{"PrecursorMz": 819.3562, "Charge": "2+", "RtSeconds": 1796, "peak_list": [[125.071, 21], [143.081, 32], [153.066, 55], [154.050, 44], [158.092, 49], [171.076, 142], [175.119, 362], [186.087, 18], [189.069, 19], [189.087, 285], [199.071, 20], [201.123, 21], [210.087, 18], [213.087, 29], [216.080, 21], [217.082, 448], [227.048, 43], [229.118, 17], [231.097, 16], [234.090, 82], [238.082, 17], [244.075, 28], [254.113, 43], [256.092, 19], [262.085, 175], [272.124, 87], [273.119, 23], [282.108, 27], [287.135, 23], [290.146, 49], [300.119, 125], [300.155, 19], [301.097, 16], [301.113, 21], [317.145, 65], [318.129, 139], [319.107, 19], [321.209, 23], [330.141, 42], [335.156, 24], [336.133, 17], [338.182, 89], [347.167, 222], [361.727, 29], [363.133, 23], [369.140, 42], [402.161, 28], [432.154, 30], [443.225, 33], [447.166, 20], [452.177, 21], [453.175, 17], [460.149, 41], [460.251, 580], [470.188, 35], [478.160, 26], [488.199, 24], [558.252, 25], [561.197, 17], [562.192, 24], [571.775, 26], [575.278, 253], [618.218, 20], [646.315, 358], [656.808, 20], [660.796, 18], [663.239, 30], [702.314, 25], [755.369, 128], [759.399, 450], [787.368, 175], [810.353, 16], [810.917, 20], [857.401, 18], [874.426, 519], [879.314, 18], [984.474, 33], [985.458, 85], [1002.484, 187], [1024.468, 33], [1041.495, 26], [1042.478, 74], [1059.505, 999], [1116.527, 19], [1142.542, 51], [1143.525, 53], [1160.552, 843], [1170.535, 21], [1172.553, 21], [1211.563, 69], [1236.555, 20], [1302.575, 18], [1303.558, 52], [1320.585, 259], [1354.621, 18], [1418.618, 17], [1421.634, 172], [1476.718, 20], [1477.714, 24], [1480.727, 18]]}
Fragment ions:
m/z 175.119: y1 +R
m/z 290.146: y2 +D
m/z 347.167: y3 +G
m/z 460.251: y4 +L
m/z 575.278: y5 +D
m/z 646.315: y6 +A
m/z 759.399: y7 +L
m/z 874.426: y8 +D
m/z 1002.484: y9 +Q
m/z 1059.505: y10 +G
m/z 1160.552: y11 +T
m/z 1320.585: y12 +C(+57.02)
m/z 660.796: y12++
m/z 1421.634: y13 +T
m/z 217.082: b2 +SE
m/z 318.129: b3 +T
m/z 478.160: b4 +C(+57.02)
m/z 879.314: b8
m/z 158.092: y1-NH3
m/z 273.119: y2-NH3
m/z 330.141: y3-NH3
m/z 443.225: y4-NH3
m/z 558.252: y5-NH3
m/z 857.401: y8-NH3
m/z 984.474: y9-H2O
m/z 985.458: y9-NH3
m/z 1041.495: y10-H2O
m/z 1042.478: y10-NH3
m/z 1142.542: y11-H2O
m/z 1143.525: y11-NH3
m/z 571.775: y11-H2O++
m/z 1302.575: y12-H2O
m/z 1303.558: y12-NH3
m/z 702.314: y13-H2O++
m/z 199.071: b2-H2O
m/z 300.119: b3-H2O
m/z 460.149: b4-H2O
m/z 561.197: b5-H2O
m/z 618.218: b6-H2O
m/z 189.087: a2
m/z 810.353: p-H2O++
m/z 186.087: internal-GQ
m/z 201.123: internal-DL-CO
m/z 213.087: internal-ET-H2O
m/z 229.118: internal-DL
m/z 231.097: internal-ET
m/z 234.090: internal-TC(+57.02)-CO
m/z 244.075: internal-TC(+57.02)-H2O
m/z 262.085: internal-TC(+57.02)
m/z 287.135: internal-TGQ
m/z 300.155: internal-DLA
m/z 301.097: internal-C(+57.02)TG-H2O
m/z 301.113: internal-GQD
m/z 319.107: internal-C(+57.02)TG
m/z 363.133: internal-TC(+57.02)T
m/z 402.161: internal-TGQD
m/z 447.166: internal-C(+57.02)TGQ
Possible sequences:
#1 SETC(+57.02)TGQDLADLGDR	0.99
Mods: carbamidomethylation on C4; Calculated monoisotopic mass: 1636.6999 Da; Mass error: -1.2 ppm; Share of listed intensity explained: 82%; Cleavages seen: 13 of 14; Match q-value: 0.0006; Source protein: Testican-2 (Spock2, Q9ER58); Location: 196-210; Organism: Mus musculus; Observed mass: 1636.698 Da; Stretches of unproven order: S1-E2

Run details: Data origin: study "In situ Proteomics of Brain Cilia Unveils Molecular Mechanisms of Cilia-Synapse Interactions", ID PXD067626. Sample species: Mus musculus. The sample: extract: streptavidin-enriched biotinylated proteins; fraction: fraction 1. The peptides come from proteins digested with trypsin. For these spectra the fragmentation method was HCD.